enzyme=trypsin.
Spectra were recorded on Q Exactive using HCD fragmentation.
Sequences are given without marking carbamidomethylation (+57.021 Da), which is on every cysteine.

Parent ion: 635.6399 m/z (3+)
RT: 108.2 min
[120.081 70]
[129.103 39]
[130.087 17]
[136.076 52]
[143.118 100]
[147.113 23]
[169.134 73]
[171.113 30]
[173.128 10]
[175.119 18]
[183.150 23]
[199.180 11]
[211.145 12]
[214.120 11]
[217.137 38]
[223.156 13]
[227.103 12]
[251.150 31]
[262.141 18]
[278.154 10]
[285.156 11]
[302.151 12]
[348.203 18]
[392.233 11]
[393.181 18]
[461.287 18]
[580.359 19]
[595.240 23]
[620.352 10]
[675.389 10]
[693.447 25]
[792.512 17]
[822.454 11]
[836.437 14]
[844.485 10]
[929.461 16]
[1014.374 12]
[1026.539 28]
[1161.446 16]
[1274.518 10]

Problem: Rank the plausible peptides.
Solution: GILPIHLFCQMSDMDK
Match probability: 0.99

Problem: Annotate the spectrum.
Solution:
120.081  immonium F
129.103  y1-H2O
130.087  y1-NH3
143.118  a2
147.113  y1
171.113  b2
262.141  y2
348.203  internal PIH
393.181  y3
461.287  internal LPIH
595.240  y5
1014.374  y8
1161.446  y9
1274.518  y10